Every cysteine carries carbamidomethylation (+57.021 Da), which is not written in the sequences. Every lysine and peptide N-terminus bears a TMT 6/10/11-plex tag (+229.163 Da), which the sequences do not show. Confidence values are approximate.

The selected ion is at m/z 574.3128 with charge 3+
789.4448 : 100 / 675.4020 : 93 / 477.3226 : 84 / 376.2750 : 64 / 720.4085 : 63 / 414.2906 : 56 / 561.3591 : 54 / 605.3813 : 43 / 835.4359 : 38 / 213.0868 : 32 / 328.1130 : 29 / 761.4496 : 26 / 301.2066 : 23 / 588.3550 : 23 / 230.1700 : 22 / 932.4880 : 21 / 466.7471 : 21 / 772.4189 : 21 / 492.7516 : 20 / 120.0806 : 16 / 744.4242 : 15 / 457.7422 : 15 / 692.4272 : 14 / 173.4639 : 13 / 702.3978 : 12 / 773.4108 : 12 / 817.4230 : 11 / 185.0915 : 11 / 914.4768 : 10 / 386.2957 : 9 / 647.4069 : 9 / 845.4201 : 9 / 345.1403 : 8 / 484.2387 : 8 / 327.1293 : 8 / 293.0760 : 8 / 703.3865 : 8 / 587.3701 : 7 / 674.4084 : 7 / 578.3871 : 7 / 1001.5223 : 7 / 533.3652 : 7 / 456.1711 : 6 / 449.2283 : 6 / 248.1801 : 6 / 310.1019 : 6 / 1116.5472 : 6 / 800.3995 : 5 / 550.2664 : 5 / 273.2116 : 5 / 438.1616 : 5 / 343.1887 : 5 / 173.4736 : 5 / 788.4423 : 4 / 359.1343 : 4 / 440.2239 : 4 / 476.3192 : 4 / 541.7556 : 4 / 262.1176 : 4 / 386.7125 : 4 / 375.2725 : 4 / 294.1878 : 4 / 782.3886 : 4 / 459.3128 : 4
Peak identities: imm. F 120.0806, int PD-CO 185.0915, int PD 213.0868, intact tag 230.1700, int FN 262.1176, a1 273.2116, y3-H2O++ 294.1878, b1 301.2066, int NPD 327.1293, int PDD 328.1130, int DQT 345.1403, y1 376.2750, a2 386.2957, b2 414.2906, int PDDQ 456.1711, y6-H2O++ 457.7422, y2-H2O 459.3128, y6++ 466.7471, y2 477.3226, a3 533.3652, b3 561.3591, y3-H2O 587.3701, y3-NH3 588.3550, y3 605.3813, a4 647.4069, b4 675.4020, y4-H2O 702.3978, y4-NH3 703.3865, y4 720.4085, a5 761.4496, b5-NH3 772.4189, b5 789.4448, y5-H2O 817.4230, y5 835.4359, y6-H2O 914.4768, y6 932.4880, b7 1001.5223, b8 1116.5472
Peptide call: AIFNNPDDQTK
Probability: 0.99
Precursor error: -1.8 ppm | Share of listed intensity explained: 84% | Backbone bonds with an ion: 10 of 10 | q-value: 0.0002 | From protein: NADH-cytochrome b5 reductase (CTHT_0060350, G0SF05) | Protein positions: 228-238 | Precursor neutral mass: 1719.917 Da

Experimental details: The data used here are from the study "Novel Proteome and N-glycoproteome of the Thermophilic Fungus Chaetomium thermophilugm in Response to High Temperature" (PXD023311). Taxonomy: Thermochaetoides thermophila. Recorded for this sample: strain: CGMCC 3.17990; material: mycelium; medium: CCM medium; time: 3 days growth; temperature: 30, 50 and 55 °C mixed in one TMT set; fraction: 15. Protein cleavage by trypsin. The mass spectrometer used was Q Exactive Plus, with HCD as the fragmentation method.